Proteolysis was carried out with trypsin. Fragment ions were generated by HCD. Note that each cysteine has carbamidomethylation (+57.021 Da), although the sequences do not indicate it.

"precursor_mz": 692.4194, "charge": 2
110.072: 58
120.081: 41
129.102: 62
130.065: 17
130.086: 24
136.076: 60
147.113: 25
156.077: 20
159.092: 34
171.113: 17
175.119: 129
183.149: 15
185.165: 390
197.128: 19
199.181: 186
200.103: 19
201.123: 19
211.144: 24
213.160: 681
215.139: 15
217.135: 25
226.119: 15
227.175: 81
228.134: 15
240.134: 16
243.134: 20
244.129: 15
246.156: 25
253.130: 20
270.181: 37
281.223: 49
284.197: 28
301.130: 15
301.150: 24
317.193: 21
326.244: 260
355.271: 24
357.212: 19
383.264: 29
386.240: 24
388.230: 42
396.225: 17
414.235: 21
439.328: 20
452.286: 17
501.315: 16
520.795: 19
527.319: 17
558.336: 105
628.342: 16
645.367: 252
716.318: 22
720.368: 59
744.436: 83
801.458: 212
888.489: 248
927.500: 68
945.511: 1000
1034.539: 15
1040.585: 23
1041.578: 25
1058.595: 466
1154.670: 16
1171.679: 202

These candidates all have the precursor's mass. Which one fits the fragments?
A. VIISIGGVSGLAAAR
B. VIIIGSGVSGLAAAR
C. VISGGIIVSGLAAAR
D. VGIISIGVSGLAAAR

Option: B; peptide: VIIIGSGVSGLAAAR. A count of matched b and y ions gives 13 for A, 16 for B, 13 for C and 11 for D.

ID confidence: high, 99%
Assignments:
171.113: internal-IG
175.119: y(1)
185.165: a(2)
199.181: internal-II-CO
213.160: b(2)
226.119: internal-SGV-H2O
227.175: internal-II
244.129: internal-SGV
246.156: y(2)
284.197: internal-IIG
301.150: internal-GSGV
317.193: y(3)
326.244: b(3)
357.212: internal-VSGL
388.230: y(4)
439.328: b(4)
501.315: y(5)
520.795: y(12)-H2O(2+)
558.336: y(6)
628.342: y(7)-NH3
645.367: y(7)
744.436: y(8)
801.458: y(9)
888.489: y(10)
927.500: y(11)-H2O
945.511: y(11)
1040.585: y(12)-H2O
1041.578: y(12)-NH3
1058.595: y(12)
1171.679: y(13)